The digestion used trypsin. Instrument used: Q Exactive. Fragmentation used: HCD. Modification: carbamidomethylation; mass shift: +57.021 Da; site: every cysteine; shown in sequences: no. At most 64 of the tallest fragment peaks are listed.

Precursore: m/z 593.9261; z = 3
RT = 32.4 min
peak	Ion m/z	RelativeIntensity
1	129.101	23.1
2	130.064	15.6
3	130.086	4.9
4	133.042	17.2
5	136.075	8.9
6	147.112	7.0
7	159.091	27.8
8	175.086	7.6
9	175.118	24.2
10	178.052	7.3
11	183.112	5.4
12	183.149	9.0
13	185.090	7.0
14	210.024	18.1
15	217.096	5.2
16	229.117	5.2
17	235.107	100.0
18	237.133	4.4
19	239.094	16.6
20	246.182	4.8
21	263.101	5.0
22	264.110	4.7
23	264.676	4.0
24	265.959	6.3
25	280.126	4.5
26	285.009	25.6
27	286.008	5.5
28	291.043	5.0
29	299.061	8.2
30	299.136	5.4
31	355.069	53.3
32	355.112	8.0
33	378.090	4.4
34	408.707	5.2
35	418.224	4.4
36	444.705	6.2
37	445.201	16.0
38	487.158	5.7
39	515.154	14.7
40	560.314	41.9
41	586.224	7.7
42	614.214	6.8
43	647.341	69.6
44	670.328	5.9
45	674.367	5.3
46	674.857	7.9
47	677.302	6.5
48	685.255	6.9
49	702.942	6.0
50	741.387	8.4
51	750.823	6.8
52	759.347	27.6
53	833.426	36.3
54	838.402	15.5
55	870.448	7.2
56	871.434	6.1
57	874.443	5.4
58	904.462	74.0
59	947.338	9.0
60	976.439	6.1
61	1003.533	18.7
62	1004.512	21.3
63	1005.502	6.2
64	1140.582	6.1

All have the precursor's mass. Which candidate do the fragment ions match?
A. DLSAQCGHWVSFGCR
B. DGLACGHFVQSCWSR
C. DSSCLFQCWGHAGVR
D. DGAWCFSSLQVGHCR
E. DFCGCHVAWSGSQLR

DFCGCHVAWSGSQLR, option E. The counts of b and y ions that match are 2 for A, 1 for B, 1 for C, 1 for D and 10 for E.

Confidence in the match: 99%
Fragment matches:
133.042 → immonium C(cam)
159.091 → immonium W
175.118 → y1
235.107 → a2
237.133 → int. HV
263.101 → b2
378.090 → int. CGC
408.707 → y7-NH3^2
560.314 → y5
647.341 → y6
670.328 → y12-H2O^2
750.823 → y13-NH3^2
759.347 → y13^2
833.426 → y7
904.462 → y8
947.338 → b8
1003.533 → y9
1140.582 → y10